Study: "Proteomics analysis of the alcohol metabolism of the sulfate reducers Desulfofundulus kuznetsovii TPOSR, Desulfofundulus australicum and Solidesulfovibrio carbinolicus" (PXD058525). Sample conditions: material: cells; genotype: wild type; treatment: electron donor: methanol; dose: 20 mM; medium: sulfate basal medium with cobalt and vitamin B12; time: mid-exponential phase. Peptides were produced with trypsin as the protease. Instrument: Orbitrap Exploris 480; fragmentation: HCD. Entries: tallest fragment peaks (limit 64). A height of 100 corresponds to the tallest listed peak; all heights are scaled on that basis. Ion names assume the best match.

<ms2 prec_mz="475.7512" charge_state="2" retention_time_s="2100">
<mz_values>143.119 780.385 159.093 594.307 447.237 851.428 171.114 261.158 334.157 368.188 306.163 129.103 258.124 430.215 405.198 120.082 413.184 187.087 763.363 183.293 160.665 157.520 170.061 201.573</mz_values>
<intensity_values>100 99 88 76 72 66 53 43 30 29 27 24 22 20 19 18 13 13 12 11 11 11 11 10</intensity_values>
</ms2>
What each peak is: 261.158: y(2), 447.237: y(3), 594.307: y(4), 780.385: y(5), 851.428: y(6), 171.114: b(2), 129.103: y(1)-H2O, 430.215: y(3)-NH3, 763.363: y(5)-NH3, 143.119: a(2), 258.124: int(AW), 306.163: int(WF-CO), 334.157: int(WF), 405.198: int(AWF), 120.082: imm. F, 159.093: imm. W
Peptide: VAWFWNK - 0.99
Molecular formula: C49H63N11O9 | Theoretical neutral mass: 949.4810 Da | Mass error: +7.2 ppm | Matched intensity: 88% | Bond coverage: 5 of 6 | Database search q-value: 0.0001 | Order not shown by the fragments: N6-K7